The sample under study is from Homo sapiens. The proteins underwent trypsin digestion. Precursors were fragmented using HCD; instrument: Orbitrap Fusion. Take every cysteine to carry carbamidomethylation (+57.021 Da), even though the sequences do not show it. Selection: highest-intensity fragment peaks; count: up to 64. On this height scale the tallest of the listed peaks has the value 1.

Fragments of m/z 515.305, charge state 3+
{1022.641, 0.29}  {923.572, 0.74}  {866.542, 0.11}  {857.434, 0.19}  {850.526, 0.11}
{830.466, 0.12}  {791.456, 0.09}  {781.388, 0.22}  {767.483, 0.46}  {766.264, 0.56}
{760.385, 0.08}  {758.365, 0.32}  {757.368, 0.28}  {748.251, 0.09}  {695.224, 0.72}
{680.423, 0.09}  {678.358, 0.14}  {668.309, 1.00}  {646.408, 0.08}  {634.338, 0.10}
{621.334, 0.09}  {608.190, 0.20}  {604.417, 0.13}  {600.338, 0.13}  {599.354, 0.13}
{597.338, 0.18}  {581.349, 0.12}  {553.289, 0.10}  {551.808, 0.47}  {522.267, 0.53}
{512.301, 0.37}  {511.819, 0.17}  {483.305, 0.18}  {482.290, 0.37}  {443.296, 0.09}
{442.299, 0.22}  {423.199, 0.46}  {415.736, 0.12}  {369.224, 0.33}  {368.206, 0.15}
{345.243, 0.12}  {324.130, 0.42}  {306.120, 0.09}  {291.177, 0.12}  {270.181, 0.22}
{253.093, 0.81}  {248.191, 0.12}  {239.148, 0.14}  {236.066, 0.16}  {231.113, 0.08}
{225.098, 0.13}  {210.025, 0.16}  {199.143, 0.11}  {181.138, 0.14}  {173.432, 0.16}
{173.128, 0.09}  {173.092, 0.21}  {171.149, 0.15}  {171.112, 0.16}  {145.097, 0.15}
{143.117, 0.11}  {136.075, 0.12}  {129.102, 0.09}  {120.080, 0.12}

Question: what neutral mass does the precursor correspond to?
Result 1542.893 Da; calc: (m/z − 1.00728) × 3.

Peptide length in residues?
Residues: 14.

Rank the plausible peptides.
  DHAVVVGVYR[Label:13C(6)]PPPK[Label:2H(4)] (confidence 0.99)

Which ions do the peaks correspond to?
y2 +PK[Label:2H(4)] = 248.19 | y3 +P = 345.24 | y3++ = 173.13 | y4 +P = 442.30 | y5 +R[Label:13C(6)] = 604.42 | y6 +Y = 767.48 | y7 +V = 866.54 | y8 +G = 923.57 | y9 +V = 1022.64 | y9++ = 511.82 | y12++ +AVV = 646.41 | b2 +DH = 253.09 | b3 +A = 324.13 | b4 +V = 423.20 | b5 +V = 522.27 | b6 +V = 621.33 | b7 +G = 678.36 | b10++ +VYR[Label:13C(6)] = 551.81 | b11++ +P = 600.34 | b3-H2O = 306.12 | a2 = 225.10 | AV-CO internal = 143.12 | AV internal = 171.11 | VV-CO internal = 171.15 | VV internal = 199.14 | AVV internal = 270.18 | immonium Y = 136.08

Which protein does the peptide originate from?
rRNA 2'-O-methyltransferase fibrillarin (FBL, P22087), residues 305 to 318.

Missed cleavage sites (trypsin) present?
Missed cleavages: none.